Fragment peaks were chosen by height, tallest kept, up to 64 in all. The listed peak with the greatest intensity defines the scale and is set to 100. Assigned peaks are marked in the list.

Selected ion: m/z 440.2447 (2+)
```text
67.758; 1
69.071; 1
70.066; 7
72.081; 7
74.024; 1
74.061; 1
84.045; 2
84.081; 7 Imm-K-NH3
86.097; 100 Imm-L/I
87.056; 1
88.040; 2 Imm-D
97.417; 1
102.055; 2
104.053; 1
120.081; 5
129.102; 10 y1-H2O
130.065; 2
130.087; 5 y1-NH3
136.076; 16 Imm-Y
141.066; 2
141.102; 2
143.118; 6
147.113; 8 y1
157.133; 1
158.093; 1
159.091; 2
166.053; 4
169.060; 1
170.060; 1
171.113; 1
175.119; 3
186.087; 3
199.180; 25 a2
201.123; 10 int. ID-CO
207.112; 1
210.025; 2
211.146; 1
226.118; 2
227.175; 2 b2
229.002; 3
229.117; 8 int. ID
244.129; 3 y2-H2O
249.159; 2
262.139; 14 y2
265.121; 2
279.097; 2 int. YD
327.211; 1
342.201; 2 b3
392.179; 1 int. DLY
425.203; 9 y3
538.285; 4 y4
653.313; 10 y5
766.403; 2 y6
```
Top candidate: LIDLYDK
Probability correct: 99%
Elemental formula: C41H66N8O13
Calculated mass: 878.4749 Da
Error: -0.1 ppm
Bonds covered: 6 of 6
Measured neutral mass: 878.475 Da

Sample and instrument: Digestion was done with trypsin. Precursors were fragmented using HCD; instrument: Q Exactive.